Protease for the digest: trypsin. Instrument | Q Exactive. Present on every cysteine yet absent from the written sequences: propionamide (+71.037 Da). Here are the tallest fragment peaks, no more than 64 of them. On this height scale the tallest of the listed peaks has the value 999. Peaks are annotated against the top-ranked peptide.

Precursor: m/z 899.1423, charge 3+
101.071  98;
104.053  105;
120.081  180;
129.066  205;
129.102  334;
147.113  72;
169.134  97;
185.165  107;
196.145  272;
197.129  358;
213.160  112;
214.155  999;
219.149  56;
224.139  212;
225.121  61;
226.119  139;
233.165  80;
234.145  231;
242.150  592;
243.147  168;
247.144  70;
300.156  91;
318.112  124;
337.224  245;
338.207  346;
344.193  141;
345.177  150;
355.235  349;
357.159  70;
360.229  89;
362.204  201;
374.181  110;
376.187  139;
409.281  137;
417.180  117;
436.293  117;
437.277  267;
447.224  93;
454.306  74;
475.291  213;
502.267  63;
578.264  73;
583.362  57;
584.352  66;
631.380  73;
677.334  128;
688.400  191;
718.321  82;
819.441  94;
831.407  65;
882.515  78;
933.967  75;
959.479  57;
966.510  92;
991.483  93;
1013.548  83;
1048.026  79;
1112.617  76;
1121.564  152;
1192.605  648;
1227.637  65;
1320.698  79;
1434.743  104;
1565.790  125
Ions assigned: 101.071 is a1, 104.053 is immonium M, 120.081 is immonium F, 129.102 is y1-H2O, 147.113 is y1, 185.165 is internal LV-CO, 213.160 is internal LV, 214.155 is a2, 219.149 is internal VF-CO, 224.139 is b2-H2O, 225.121 is b2-NH3, 234.145 is y2, 242.150 is b2, 243.147 is internal NK, 247.144 is internal VF, 300.156 is internal LDA, 318.112 is internal DAM, 337.224 is b3-H2O, 338.207 is b3-NH3, 344.193 is y3-H2O, 345.177 is y3-NH3, 355.235 is b3, 360.229 is internal LVF, 362.204 is y3, 376.187 is internal FLD, 417.180 is internal DAMV, 436.293 is b4-H2O, 437.277 is b4-NH3, 447.224 is internal FLDA, 454.306 is b4, 475.291 is y4, 502.267 is internal KPEF, 583.362 is b5-H2O, 631.380 is y6, 688.400 is y7, 819.441 is y8, 882.515 is b8-H2O, 933.967 is y17^2, 966.510 is y9, 991.483 is y18^2, 1013.548 is b9-H2O, 1048.026 is y19^2, 1112.617 is b10-H2O, 1121.564 is y20^2, 1192.605 is y11, 1227.637 is y22^2, 1320.698 is y12, 1434.743 is y13, 1565.790 is y14
Interpretation: QILVFLDAMVMNKPEFMGGVIQSK - confident, 99%
Elemental formula: C122H199N29O33S3 | Theoretical neutral mass: 2694.3947 Da | Explained intensity: 81% | Observed mass: 2694.405 Da | Order not shown by the fragments: Q1-I2, A8-V10, P14-E15, G19-V20